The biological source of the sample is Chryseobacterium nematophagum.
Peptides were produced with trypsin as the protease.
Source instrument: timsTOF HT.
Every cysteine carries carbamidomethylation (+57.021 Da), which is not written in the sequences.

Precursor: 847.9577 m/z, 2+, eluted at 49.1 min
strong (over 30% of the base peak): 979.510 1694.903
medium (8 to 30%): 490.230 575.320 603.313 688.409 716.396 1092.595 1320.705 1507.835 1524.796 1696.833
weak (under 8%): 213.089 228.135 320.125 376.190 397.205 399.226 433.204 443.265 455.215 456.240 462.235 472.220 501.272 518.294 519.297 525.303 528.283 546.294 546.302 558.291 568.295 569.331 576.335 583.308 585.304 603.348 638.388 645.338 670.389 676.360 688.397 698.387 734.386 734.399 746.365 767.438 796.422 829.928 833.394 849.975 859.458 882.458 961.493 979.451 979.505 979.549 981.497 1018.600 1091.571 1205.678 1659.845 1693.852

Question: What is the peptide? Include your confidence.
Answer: GIGFDLLPDEIKYSK, probability 99%

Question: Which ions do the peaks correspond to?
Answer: {"397.205": "y3", "525.303": "y4", "638.388": "y5", "767.438": "y6", "882.458": "y7", "979.510": "y8", "1092.595": "y9", "1205.678": "y10", "603.348": "y10 2+", "1320.705": "y11", "734.386": "y12 2+", "1524.796": "y13", "228.135": "b3", "490.230": "b5", "603.313": "b6", "716.396": "b7", "961.493": "y8-H2O", "472.220": "b5-H2O", "585.304": "b6-H2O", "698.387": "b7-H2O", "462.235": "a5", "575.320": "a6", "1694.903": "precursor", "213.089": "int PD", "320.125": "int GFD", "376.190": "int FDL", "455.215": "int LPDE", "583.308": "int PDEIK"}

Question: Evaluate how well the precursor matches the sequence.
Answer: Calculated m/z: 847.9536; error: +4.8 ppm.

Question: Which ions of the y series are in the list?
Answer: y3, y4, y5, y6, y7, y8, y9, y10, y11, y12 and y13.